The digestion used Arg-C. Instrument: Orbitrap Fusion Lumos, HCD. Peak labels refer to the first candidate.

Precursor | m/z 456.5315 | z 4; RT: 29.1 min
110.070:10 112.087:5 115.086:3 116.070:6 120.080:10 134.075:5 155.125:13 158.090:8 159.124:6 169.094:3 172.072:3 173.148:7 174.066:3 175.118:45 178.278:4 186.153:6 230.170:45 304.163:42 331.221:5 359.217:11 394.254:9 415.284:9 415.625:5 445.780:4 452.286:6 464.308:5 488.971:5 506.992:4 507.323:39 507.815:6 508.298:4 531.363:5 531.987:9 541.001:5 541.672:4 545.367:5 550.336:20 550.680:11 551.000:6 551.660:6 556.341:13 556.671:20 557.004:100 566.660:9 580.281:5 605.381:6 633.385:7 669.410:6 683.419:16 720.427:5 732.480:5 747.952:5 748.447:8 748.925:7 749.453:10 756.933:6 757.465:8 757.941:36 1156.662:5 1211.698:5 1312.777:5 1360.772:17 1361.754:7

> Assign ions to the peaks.
175.118 (y1 +R), 304.163 (y2 +E), 580.281 (y4 +FE), 488.971 (y8(3+)), 359.217 (b1 +[TMT6plex]-E), 394.254 (b3(2+) +AK[TMT6plex]), 415.284 (b5(3+) +VK[TMT6plex]), 464.308 (b6(3+) +F), 507.323 (b7(3+) +E), 550.336 (b8(3+) +E), 158.090 (y1-NH3), 331.221 (a1), 112.087 (Imm-R-NH3), 120.080 (Imm-F), 230.170 (intact tag)

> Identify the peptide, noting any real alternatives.
* [TMT6plex]-EAK[TMT6plex]VK[TMT6plex]FEER, probability 0.95

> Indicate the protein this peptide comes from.
Large ribosomal subunit protein eL27 (RPL27, P61353, Homo sapiens), residues 113 to 121; it is shared, with other genes numbering 2.

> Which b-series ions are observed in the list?
b1, b3, b5, b6, b7 and b8.

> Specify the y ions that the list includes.
y1, y2, y4 and y8.